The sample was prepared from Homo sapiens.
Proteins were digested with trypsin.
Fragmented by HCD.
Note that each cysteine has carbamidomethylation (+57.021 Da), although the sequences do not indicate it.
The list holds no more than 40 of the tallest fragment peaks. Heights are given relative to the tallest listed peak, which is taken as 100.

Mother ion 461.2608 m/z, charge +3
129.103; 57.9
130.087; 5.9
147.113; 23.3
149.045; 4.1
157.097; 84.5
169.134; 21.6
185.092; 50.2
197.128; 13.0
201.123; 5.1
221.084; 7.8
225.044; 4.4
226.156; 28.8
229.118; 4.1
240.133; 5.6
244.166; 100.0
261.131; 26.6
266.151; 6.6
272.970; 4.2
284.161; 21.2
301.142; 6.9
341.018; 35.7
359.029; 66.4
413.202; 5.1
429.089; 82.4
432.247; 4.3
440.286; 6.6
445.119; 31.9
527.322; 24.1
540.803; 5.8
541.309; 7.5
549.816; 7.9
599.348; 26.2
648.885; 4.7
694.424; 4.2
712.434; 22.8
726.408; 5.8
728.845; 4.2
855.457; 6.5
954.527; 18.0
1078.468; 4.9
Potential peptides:
1. SPVEEKGKSPVPK (prob. 99%)
Mods: none
Bond coverage: 8 of 12
Neutral mass: 1380.761 Da
Assigned peaks:
129.103; 57.9 y1-H2O
130.087; 5.9 y1-NH3
147.113; 23.3 y1
149.045; 4.1 ?
157.097; 84.5 a2
169.134; 21.6 int PV-CO
185.092; 50.2 b2
197.128; 13.0 int PV
201.123; 5.1 int VE-CO
221.084; 7.8 ?
225.044; 4.4 ?
226.156; 28.8 y2-H2O
229.118; 4.1 int VE
240.133; 5.6 ?
244.166; 100.0 y2
261.131; 26.6 ?
266.151; 6.6 b3-H2O
272.970; 4.2 ?
284.161; 21.2 b3
301.142; 6.9 ?
341.018; 35.7 ?
359.029; 66.4 ?
413.202; 5.1 b4
429.089; 82.4 ?
432.247; 4.3 ?
440.286; 6.6 y4
445.119; 31.9 ?
527.322; 24.1 y5
540.803; 5.8 y10-H2O++
541.309; 7.5 y10-H2O++ isotope
549.816; 7.9 y10++
599.348; 26.2 y11++
648.885; 4.7 ?
694.424; 4.2 y7-H2O
712.434; 22.8 y7
726.408; 5.8 ?
728.845; 4.2 ?
855.457; 6.5 b8
954.527; 18.0 ?
1078.468; 4.9 ?